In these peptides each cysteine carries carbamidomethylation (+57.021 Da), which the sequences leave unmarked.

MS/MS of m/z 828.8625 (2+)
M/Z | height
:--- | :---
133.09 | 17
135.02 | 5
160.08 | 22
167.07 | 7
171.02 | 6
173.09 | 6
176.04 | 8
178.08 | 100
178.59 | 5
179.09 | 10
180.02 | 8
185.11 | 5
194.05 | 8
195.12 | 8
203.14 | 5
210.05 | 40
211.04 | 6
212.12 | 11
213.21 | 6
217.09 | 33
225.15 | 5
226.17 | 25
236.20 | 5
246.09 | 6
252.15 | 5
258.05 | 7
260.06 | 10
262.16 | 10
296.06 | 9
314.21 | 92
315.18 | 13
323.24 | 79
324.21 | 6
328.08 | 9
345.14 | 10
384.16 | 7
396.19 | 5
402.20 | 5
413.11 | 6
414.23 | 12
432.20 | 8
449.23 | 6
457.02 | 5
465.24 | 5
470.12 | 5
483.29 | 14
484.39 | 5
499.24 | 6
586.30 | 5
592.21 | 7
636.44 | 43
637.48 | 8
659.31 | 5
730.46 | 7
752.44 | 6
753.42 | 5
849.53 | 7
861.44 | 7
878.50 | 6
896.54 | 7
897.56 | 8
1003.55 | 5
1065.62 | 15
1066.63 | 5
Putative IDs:
  CPSSCPATCPPKPPT: firm, 99%
Chemical formula: C68H109N19O23S3
Theoretical neutral mass: 1655.7106 Da
Error: -0.1 ppm
Measured neutral mass: 1655.710 Da
Cleavage: one end was not made by the enzyme
Residues whose order the peaks leave open: C1-P2, P6-A7, P10-K12, P14-T15
Fragment ions:
217.09  y2
314.21  y3
636.44  y6
897.56  y8
449.23  y8^2
1065.62  y10
258.05  b2
345.14  b3
432.20  b4
592.21  b5
861.44  b8
414.23  b4-18
133.09  a1
637.48  y6 isotope
1066.63  y10 isotope

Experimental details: The protease used was trypsin. These are HCD spectra. Fragment masses are of low resolution, good to about 0.5 m/z.